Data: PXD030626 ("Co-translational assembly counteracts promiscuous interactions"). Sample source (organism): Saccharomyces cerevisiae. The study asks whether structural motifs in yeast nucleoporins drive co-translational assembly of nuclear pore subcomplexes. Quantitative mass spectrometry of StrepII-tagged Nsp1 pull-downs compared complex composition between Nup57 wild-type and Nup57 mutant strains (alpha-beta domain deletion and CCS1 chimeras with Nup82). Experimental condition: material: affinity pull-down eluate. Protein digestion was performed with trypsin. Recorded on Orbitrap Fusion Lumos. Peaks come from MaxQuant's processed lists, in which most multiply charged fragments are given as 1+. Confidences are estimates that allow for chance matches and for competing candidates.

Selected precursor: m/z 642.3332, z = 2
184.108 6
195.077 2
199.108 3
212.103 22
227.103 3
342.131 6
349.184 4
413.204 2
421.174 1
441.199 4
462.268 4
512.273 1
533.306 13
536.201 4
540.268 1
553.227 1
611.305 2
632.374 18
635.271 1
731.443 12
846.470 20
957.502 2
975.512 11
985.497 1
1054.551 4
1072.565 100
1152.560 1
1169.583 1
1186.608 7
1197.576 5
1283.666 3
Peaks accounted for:
mz,ion
349.184,y3
462.268,y4
533.306,y5
632.374,y6
731.443,y7
846.470,y8
975.512,y9
1072.565,y10
1186.608,y11
212.103,b2
553.227,b5
957.502,y9-H2O
1054.551,y10-H2O
1169.583,y11-NH3
195.077,b2-NH3
421.174,b4-NH3
536.201,b5-NH3
635.271,b6-NH3
184.108,a2
1283.666,precursor
199.108,internal-PE-CO
227.103,internal-PE
342.131,internal-PED
441.199,internal-PEDV
540.268,internal-PEDVV
611.305,internal-PEDVVA
Leading candidate: PNPEDVVAISSR
Estimated confidence: 99%
Modifications: none; Precursor error: +0.1 ppm; Explained intensity: 96%; Backbone bonds with an ion: 9 of 11; Termini: one end was not made by the enzyme